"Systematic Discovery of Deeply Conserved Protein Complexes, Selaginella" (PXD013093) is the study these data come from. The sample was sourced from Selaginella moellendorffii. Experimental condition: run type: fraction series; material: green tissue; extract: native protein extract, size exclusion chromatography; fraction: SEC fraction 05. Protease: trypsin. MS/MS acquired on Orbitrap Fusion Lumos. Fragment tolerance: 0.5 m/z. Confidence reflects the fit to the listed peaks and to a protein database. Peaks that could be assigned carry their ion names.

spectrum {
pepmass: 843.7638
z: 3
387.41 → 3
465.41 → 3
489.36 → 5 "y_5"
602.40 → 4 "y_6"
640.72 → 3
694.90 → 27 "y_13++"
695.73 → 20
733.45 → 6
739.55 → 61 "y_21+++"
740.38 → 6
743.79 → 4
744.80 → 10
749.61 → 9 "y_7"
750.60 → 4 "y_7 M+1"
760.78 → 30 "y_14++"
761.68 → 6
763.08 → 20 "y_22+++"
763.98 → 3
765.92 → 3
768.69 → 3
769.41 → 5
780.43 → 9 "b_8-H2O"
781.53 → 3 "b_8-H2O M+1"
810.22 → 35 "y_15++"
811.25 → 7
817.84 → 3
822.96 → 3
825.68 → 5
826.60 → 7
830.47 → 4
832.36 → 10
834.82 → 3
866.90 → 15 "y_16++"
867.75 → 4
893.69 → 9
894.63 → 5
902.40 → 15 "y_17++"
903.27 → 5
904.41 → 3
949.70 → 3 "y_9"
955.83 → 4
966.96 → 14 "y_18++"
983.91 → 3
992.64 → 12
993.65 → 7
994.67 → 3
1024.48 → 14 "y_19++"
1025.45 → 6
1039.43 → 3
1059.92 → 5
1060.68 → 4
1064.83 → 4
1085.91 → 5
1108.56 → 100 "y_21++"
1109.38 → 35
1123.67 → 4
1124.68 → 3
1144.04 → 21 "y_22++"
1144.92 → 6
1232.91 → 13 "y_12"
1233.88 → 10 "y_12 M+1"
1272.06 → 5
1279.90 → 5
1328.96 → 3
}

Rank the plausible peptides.
ENAPADEALVMRPADSLFIGGISR
Reliability: very strong, 99%

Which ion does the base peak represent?
m/z 1108.56 is y_21++: the last 21 residues (PADEALVMRPADSLFIGGISR), charge 2+.